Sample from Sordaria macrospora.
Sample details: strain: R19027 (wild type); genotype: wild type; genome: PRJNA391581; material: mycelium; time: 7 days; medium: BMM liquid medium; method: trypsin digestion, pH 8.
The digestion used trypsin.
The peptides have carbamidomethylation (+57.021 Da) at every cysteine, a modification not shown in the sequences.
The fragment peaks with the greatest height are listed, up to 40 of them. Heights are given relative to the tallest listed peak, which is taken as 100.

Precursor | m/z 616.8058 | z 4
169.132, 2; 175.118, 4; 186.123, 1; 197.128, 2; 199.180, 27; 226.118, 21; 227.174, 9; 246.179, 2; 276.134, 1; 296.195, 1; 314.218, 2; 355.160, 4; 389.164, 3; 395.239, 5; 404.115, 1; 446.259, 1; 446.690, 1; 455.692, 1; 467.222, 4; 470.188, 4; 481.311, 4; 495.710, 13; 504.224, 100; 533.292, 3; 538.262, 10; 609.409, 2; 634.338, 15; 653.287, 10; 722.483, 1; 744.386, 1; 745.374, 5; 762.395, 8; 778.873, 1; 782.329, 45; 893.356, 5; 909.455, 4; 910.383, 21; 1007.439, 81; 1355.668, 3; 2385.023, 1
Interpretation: KGKPVVICNEDDAEFQTSEAVK
Confidence in the match: 90%
Elemental formula: C105H170N28O38S; Precursor mass error: -0.4 ppm; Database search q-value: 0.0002; Taxon: Sordaria macrospora; Neutral mass: 2463.194 Da; Residues whose order the peaks leave open: K1-G2, P4-V6, C8-D12, A13-E14, E19-A20, V21-K22
Peak annotations: y2 +VK 246.179; y4 +EA 446.259; y5 +S 533.292; y6 +T 634.338; y7 +Q 762.395; y8 +F 909.455; b2 +KG 186.123; b3 +K 314.218; b6 +PVV 609.409; b7 +I 722.483; b12 1355.668; y7-H2O 744.386; y7-NH3 745.374